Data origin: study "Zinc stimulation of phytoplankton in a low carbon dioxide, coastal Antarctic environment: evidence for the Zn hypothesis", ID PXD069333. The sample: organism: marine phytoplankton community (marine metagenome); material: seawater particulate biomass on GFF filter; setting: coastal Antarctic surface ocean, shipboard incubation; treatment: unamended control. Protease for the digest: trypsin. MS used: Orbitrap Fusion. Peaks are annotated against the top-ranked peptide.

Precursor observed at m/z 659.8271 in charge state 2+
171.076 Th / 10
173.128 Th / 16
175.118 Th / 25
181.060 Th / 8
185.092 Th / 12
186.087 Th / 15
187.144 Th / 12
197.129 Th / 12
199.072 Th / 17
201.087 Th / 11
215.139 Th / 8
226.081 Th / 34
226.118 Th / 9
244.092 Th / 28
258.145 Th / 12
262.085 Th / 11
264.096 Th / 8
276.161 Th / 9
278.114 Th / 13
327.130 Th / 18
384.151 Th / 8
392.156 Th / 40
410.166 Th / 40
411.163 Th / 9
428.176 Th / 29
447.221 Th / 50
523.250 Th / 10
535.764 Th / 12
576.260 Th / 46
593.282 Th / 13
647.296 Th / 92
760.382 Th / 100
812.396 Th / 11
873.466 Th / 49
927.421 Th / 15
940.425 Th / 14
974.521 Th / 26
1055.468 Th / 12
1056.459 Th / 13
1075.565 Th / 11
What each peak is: 447.22 y4; 576.26 y5; 647.30 y6; 760.38 y7; 873.47 y8; 974.52 y9; 1075.57 y10; 244.09 b2; 258.15 y2-18; 226.08 b2-18; 327.13 b3-18; 428.18 b4-18; 187.14 int(TI-28); 197.13 int(TI-18); 201.09 int(AE); 215.14 int(TI)
Call: ENTTIIAEGNEK, probability 99%
Chemical formula: C54H91N15O23 | Intensity explained: 61% | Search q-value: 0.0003 | Neutral mass: 1317.640 Da | Stretches of unproven order: E1-N2, G9-K12